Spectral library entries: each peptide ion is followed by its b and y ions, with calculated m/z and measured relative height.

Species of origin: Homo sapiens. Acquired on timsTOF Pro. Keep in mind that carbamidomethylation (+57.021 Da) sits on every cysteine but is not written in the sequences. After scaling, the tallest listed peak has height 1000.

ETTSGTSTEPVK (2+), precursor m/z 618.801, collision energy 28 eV
ion at 231.098, 533 = b2; ion at 343.234, 1000 = y3; ion at 573.324, 279 = y5;
ion at 660.356, 412 = y6; ion at 761.404, 158 = y7; ion at 818.425, 552 = y8;
ion at 905.457, 588 = y9; ion at 1006.505, 182 = y10; ion at 1107.553, 260 = y11

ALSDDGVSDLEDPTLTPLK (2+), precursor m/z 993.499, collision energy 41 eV
ion at 357.250, 696 = y3; ion at 458.297, 854 = y4; ion at 502.214, 398 = b5;
ion at 571.381, 608 = y5; ion at 658.304, 1000 = b7; ion at 672.429, 479 = y6;
ion at 745.336, 450 = b8; ion at 769.482, 778 = y7; ion at 860.363, 433 = b9;
ion at 884.509, 333 = y8; ion at 973.447, 53 = b10; ion at 1013.551, 661 = y9;
ion at 1126.635, 433 = y10; ion at 1217.517, 368 = b12; ion at 1328.694, 327 = y12

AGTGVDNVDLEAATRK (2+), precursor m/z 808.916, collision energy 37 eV
ion at 386.203, 439 = b5; ion at 475.299, 1000 = y4; ion at 546.336, 589 = y5;
ion at 615.273, 860 = b7; ion at 675.378, 766 = y6; ion at 714.342, 448 = b8;
ion at 788.462, 907 = y7; ion at 829.369, 458 = b9; ion at 903.489, 402 = y8;
ion at 1002.558, 794 = y9; ion at 1116.601, 804 = y10; ion at 1231.628, 570 = y11

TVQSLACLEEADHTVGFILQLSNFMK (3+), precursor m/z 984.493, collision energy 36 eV
ion at 329.182, 551 = b3; ion at 416.214, 654 = b4; ion at 425.222, 438 = y3;
ion at 490.765, 459 = y8++; ion at 529.298, 422 = b5; ion at 539.265, 951 = y4;
ion at 600.335, 265 = b6; ion at 626.297, 481 = y5; ion at 827.891, 519 = b15++;
ion at 856.401, 719 = b16++; ion at 873.450, 1000 = b8; ion at 975.493, 708 = y17++;
ion at 980.523, 151 = y8; ion at 986.478, 676 = b18++; ion at 1040.014, 373 = y18++;
ion at 1043.020, 135 = b19++; ion at 1096.556, 378 = y19++; ion at 1176.572, 476 = y20++;
ion at 1212.090, 346 = y21++; ion at 1297.697, 49 = y11; ion at 1312.148, 303 = y23++;
ion at 1454.658, 108 = b13

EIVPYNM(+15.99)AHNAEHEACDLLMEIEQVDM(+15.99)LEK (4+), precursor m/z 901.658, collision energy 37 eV
ion at 243.134, 496 = b2; ion at 342.202, 646 = b3; ion at 389.239, 339 = y3;
ion at 602.318, 748 = b5; ion at 651.302, 331 = y5; ion at 747.365, 693 = y12++;
ion at 750.370, 504 = y6; ion at 861.420, 354 = y14++; ion at 878.429, 339 = y7;
ion at 1007.471, 339 = y8; ion at 1112.494, 488 = b19++; ion at 1120.555, 630 = y9;
ion at 1242.535, 1000 = b21++; ion at 1299.077, 307 = b22++

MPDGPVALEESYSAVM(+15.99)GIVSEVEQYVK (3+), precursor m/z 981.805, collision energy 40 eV
ion at 344.127, 458 = b3; ion at 409.245, 785 = y3; ion at 597.270, 430 = b6;
ion at 666.346, 477 = y5; ion at 668.307, 729 = b7; ion at 748.887, 729 = y13++;
ion at 765.414, 654 = y6; ion at 781.391, 364 = b8; ion at 827.921, 542 = y15++;
ion at 894.457, 878 = y7; ion at 952.969, 1000 = y17++; ion at 981.489, 402 = y8;
ion at 1017.490, 906 = y18++; ion at 1039.476, 439 = b10; ion at 1080.557, 252 = y9;
ion at 1126.509, 663 = b11; ion at 1250.663, 495 = y11; ion at 1289.572, 682 = b12

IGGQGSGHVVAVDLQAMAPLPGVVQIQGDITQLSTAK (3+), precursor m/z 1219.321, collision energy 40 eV
ion at 406.230, 522 = y4; ion at 647.372, 735 = y6; ion at 694.327, 1000 = b8;
ion at 748.420, 471 = y7; ion at 846.430, 706 = b18++; ion at 951.499, 846 = b20++;
ion at 1062.569, 493 = b12; ion at 1161.611, 441 = y11

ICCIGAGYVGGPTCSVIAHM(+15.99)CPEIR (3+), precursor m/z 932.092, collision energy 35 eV
ion at 434.153, 415 = b3; ion at 547.237, 177 = b4; ion at 675.295, 400 = b6;
ion at 895.380, 1000 = b8; ion at 900.913, 877 = y16++; ion at 950.447, 631 = y17++;
ion at 994.448, 177 = b9; ion at 1060.490, 731 = y19++; ion at 1060.973, 823 = b20++;
ion at 1124.519, 754 = y21++

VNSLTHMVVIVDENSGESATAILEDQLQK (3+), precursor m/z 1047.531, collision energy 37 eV
ion at 275.171, 488 = y2; ion at 388.255, 470 = y3; ion at 516.314, 958 = y4;
ion at 615.340, 756 = y11++; ion at 631.341, 738 = y5; ion at 760.384, 827 = y6;
ion at 776.395, 435 = b14++; ion at 783.382, 125 = b7; ion at 848.422, 637 = b16++;
ion at 873.468, 244 = y7; ion at 912.943, 1000 = b17++; ion at 981.519, 375 = b9;
ion at 986.552, 208 = y8; ion at 991.978, 798 = b19++; ion at 1042.502, 601 = b20++;
ion at 1057.589, 303 = y9; ion at 1078.020, 476 = b21++; ion at 1134.562, 381 = b22++;
ion at 1158.636, 185 = y10; ion at 1191.104, 405 = b23++; ion at 1229.674, 167 = y11

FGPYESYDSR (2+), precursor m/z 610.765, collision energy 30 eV
ion at 205.097, 63 = b2; ion at 262.151, 150 = y2; ion at 377.178, 182 = y3;
ion at 465.213, 48 = b4; ion at 540.241, 184 = y4; ion at 594.256, 139 = b5;
ion at 627.273, 233 = y5; ion at 681.288, 118 = b6; ion at 756.316, 1000 = y6;
ion at 844.351, 114 = b7; ion at 919.379, 441 = y7; ion at 959.378, 85 = b8;
ion at 1016.432, 123 = y8; ion at 1073.453, 281 = y9